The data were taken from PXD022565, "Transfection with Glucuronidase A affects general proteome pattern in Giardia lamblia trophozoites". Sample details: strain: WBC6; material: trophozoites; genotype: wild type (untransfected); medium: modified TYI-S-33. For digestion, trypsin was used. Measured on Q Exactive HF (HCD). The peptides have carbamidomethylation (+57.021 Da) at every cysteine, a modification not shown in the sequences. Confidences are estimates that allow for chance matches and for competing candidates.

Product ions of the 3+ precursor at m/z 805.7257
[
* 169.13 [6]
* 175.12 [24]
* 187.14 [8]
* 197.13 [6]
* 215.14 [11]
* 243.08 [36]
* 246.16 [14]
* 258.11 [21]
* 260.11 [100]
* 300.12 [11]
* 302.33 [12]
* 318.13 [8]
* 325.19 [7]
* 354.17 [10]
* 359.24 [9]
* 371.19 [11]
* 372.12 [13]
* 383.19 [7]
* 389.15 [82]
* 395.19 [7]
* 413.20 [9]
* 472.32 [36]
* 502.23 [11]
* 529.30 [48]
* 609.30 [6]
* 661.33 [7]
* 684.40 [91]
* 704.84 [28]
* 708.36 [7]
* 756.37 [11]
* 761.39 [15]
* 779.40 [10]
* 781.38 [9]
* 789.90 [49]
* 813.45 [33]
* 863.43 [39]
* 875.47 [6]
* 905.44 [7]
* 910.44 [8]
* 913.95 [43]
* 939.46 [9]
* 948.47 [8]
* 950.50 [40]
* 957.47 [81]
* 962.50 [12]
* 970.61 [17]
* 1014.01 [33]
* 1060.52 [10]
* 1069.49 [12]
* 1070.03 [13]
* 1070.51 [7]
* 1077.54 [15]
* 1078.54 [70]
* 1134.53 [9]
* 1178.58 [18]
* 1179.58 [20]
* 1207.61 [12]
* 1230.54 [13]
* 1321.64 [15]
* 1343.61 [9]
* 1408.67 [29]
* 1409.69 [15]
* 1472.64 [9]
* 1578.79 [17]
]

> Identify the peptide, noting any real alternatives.
MQELSTFGLSNEQHEPDLIAR - firm

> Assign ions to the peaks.
175.12 -> y1 | 243.08 -> b2-17 | 246.16 -> y2 | 258.11 -> internal-QE | 260.11 -> b2 | 359.24 -> y3 | 371.19 -> internal-QEL | 372.12 -> b3-17 | 389.15 -> b3 | 472.32 -> y4 | 502.23 -> b4 | 661.33 -> y11(2+) | 684.40 -> y6 | 704.84 -> y12(2+) | 761.39 -> y13(2+) | 781.38 -> y14-17(2+) | 789.90 -> y14(2+) | 813.45 -> y7 | 863.43 -> y15(2+) | 905.44 -> y16-17(2+) | 913.95 -> y16(2+) | 948.47 -> y17-18(2+) | 950.50 -> y8 | 957.47 -> y17(2+) | 1014.01 -> y18(2+) | 1070.03 -> y19-17(2+) | 1207.61 -> y10 | 1321.64 -> y11 | 1408.67 -> y12 | 1578.79 -> y14

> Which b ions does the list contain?
b2, b3 and b4.

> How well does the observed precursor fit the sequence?
+0.7 ppm, based on a calculated m/z of 805.7252.

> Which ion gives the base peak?
Assignment for m/z 260.11: b2, i.e. the first 2 residues (MQ), charge 1+.

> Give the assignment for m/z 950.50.
That's y8 at m/z 950.50, in other words the last 8 residues (HEPDLIAR), charge 1+.